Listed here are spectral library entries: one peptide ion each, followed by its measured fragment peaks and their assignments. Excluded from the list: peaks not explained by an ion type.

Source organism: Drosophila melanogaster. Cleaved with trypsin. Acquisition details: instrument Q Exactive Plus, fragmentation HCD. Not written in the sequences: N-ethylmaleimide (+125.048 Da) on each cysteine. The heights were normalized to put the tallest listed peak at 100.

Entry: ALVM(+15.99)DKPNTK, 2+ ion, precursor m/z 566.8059
84.0814, 46 (imm. K-NH3); 86.0971, 30 (imm. L/I); 129.1024, 62 (y1-H2O);
147.1129, 34 (y1); 157.1337, 87 (a2); 185.1286, 91 (b2);
442.7451, 25 (y8-CH4SO^2); 459.2569, 38 (y4); 474.7446, 100 (y8^2);
534.8063, 73 (precursor-CH4SO^2); 546.2566, 11 (b5); 587.3528, 26 (y5);
702.3793, 23 (y6); 785.4156, 16 (y7-CH4SO); 849.4159, 30 (y7);
948.4824, 29 (y8)
Conf.: very high

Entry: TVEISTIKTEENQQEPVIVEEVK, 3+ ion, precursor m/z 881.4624
197.1286, 9 (int PV); 201.1235, 53 (b2); 215.1390, 14 (int TI);
225.1236, 4 (int EI-H2O); 229.1183, 5 (int VE); 240.0979, 6 (int QE-H2O);
243.1089, 5 (int NQ); 243.1339, 8 (int EI); 246.1815, 6 (y2);
258.1090, 4 (int QE); 310.2114, 4 (int PVI); 312.1551, 7 (b3-H2O);
330.1658, 56 (b3); 375.2234, 4 (y3); 415.2557, 5 (a4);
443.2509, 10 (b4); 456.7742, 15 (y8^2); 504.2670, 15 (y4);
538.3247, 4 (int PVIVE); 576.3185, 4 (y10-H2O^2); 603.3353, 21 (y5);
613.3180, 5 (b6-H2O); 631.3300, 4 (b6); 640.3484, 6 (y11-H2O^2);
667.3676, 10 (int PVIVEE); 716.4180, 19 (y6); 726.4033, 7 (b7-H2O);
737.3760, 4 (b13^2); 792.8940, 3 (b14-NH3^2); 801.4038, 9 (b14^2);
857.4169, 4 (b15-NH3^2); 865.9262, 5 (b15^2); 912.5394, 100 (y8);
949.9897, 11 (y16^2); 998.0132, 4 (y17-NH3^2); 1006.5286, 3 (y17^2);
1023.5675, 6 (y9-H2O); 1041.5808, 39 (y9); 1048.5436, 4 (y18-NH3^2);
1057.0566, 10 (y18^2); 1091.5652, 4 (y19-H2O^2); 1092.0607, 10 (y19-NH3^2);
1100.5731, 30 (y19^2); 1148.6000, 7 (y20-NH3^2); 1152.6200, 7 (y10-NH3);
1157.1124, 20 (y20^2); 1169.6460, 19 (y10); 1212.6302, 3 (y21-H2O^2);
1213.1233, 17 (y21-NH3^2); 1221.6355, 40 (y21^2); 1231.6377, 10 (b11);
1345.6882, 4 (b12); 1411.7372, 4 (y12); 1473.7355, 5 (b13);
1540.7826, 3 (y13); 1730.8481, 5 (b15); 1770.8766, 4 (y15)
Conf.: very high

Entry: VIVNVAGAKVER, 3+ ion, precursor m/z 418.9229
87.0559, 2 (imm. N); 101.0714, 3 (int AG-CO); 102.0553, 2 (imm. E);
112.0874, 1 (imm. R-NH3); 129.0660, 2 (int AG); 143.1179, 2 (int VA-CO);
171.1128, 2 (int VA); 175.1192, 15 (y1); 185.1650, 100 (a2);
186.1238, 13 (int VN-CO); 213.1598, 29 (b2); 214.1187, 51 (int VN);
228.1710, 2 (int KV); 285.1558, 3 (int NVA); 304.1606, 3 (y2);
313.1872, 16 (int VNV); 327.2023, 4 (int IVN); 365.7139, 21 (y7^2);
403.2300, 6 (y3); 415.2481, 19 (y8^2); 463.7564, 7 (y9-NH3^2);
472.2695, 36 (y9^2); 513.2925, 4 (y10-NH3^2); 521.8042, 66 (y10^2);
531.3247, 5 (y4); 578.3459, 11 (y11^2); 602.3602, 3 (y5);
659.3842, 28 (y6); 730.4204, 46 (y7); 829.4897, 15 (y8);
926.5009, 2 (y9-NH3); 943.5341, 7 (y9)
Conf.: very high

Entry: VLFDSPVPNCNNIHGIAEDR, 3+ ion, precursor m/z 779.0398
169.1337, 9 (int PV-CO); 175.1192, 14 (y1); 185.0920, 3 (int SP);
185.1651, 30 (a2); 197.1286, 6 (int PV); 203.0662, 2 (int DS);
212.1032, 3 (int PN); 213.1600, 23 (b2); 233.1654, 3 (int LF-CO);
235.1079, 4 (int FD-CO); 242.1500, 3 (int GIA); 261.1588, 3 (int LF);
263.1029, 6 (int FD); 284.1605, 4 (int SPV); 290.1461, 5 (y2);
350.1346, 8 (int FDS); 376.1887, 3 (int LFD); 463.2189, 3 (int LFDS);
490.2263, 8 (y4); 534.2916, 2 (a5); 562.2872, 3 (b5);
659.3397, 3 (b6); 660.3317, 15 (y6); 683.8113, 4 (y11^2);
740.8331, 2 (y12^2); 741.3359, 2 (y12^2+i); 780.8475, 10 (y13-NH3^2);
789.3597, 100 (y13^2); 797.3907, 15 (y7); 829.8804, 2 (b14-NH3^2);
838.8906, 5 (y14^2); 878.9075, 3 (y15-NH3^2); 887.4212, 19 (y15^2);
922.4243, 2 (y16-NH3^2); 930.9364, 13 (y16^2); 988.4459, 6 (y17^2);
1024.5176, 2 (y9); 1061.9863, 10 (y18^2); 1138.5596, 3 (y10);
1366.6110, 2 (y11); 1480.6593, 2 (y12); 1577.7136, 20 (y13)
Conf.: very high

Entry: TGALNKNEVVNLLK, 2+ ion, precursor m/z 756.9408
129.1025, 100 (y1-H2O); 130.0866, 30 (y1-NH3); 147.1130, 49 (y1);
159.0766, 29 (b2); 230.1137, 69 (b3); 260.1972, 56 (y2);
315.2030, 16 (a4); 343.1967, 14 (b4); 373.2818, 15 (y3);
440.2142, 10 (b5-NH3); 457.2424, 14 (b5); 464.2487, 9 (b9^2);
487.3247, 26 (y4); 562.2918, 13 (b11-NH3^2); 570.8043, 35 (b11^2);
585.8470, 14 (y10^2); 586.3936, 21 (y5); 627.3471, 29 (b12^2);
642.3879, 16 (y11^2); 677.9070, 13 (y12^2); 685.4632, 13 (y6);
748.4305, 46 (precursor-NH3^2); 814.5019, 12 (y7); 828.4218, 12 (b8);
927.4885, 20 (b9); 928.5478, 39 (y8); 1056.6420, 30 (y9);
1140.6017, 15 (b11); 1170.6844, 34 (y10); 1253.6913, 20 (b12);
1366.7712, 9 (b13)
Conf.: very high